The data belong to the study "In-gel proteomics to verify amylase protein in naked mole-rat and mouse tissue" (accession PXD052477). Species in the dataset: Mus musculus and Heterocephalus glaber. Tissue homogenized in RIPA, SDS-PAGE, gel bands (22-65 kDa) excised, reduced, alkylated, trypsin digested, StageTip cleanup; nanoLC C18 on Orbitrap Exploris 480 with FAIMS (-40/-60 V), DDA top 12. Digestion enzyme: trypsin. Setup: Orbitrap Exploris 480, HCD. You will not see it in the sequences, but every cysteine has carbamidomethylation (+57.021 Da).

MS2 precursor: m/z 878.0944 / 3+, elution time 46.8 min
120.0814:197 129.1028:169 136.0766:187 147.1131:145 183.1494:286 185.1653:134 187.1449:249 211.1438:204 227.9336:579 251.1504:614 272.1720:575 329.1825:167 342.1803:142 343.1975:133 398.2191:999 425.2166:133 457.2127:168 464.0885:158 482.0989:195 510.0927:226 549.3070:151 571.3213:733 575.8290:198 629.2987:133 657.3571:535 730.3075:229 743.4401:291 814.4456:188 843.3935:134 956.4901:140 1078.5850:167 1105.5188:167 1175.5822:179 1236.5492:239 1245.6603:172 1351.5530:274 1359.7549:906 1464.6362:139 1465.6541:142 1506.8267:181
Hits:
1) LVPLMDTGDIIIDGGNSEYHDTTR (uncertain, 60%)
Peak annotations:
m/z 136.0766: immonium Y
m/z 185.1653: a2
m/z 629.2987: y5
m/z 1351.5530: y12
m/z 1464.6362: y13